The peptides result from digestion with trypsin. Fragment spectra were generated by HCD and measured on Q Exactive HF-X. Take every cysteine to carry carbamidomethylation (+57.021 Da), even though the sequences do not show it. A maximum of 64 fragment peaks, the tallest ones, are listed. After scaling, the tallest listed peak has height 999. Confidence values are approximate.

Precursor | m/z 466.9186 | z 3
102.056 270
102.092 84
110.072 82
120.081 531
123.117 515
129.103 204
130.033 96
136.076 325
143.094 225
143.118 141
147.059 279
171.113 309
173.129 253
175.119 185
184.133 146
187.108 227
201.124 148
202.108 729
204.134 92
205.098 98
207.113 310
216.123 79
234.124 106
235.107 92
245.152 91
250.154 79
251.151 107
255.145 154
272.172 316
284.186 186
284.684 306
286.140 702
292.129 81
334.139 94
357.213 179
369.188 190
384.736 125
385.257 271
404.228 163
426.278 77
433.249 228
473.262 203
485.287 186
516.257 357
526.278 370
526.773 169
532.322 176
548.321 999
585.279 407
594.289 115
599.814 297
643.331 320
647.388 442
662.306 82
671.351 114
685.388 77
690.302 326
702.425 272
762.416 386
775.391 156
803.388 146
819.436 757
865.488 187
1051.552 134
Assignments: 120.081 Imm-F, 526.278 y10^2, 136.076 Imm-Y, 643.331 y12^2, 599.814 y11^2, 702.425 y7, 102.056 Imm-E, 173.129 a2, 433.249 y8^2, 865.488 y8, 175.119 y1, 532.322 y5, 404.228 y4, 201.124 b2, 1051.552 y10, 334.139 internal FGE, 292.129 internal SFG
Matches: {"ISFGEYGLKATGR": "99%"}
Modified residues: none
Formula: C63H99N17O19
Calculated monoisotopic mass: 1397.7303 Da
Precursor mass error: +2.6 ppm
Intensity explained: 26%
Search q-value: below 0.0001
Neutral mass: 1397.734 Da
Residues whose order the peaks leave open: G4-E5, G7-L8, A10-G12
Apparently also in the isolation window: LGDVYIPR, 2+, precursor 466.76. Ions: 171.113 b2, 272.172 y2, 286.140 b3, 385.257 y3, 548.321 y4, 647.388 y5, 762.416 y6, 819.436 y7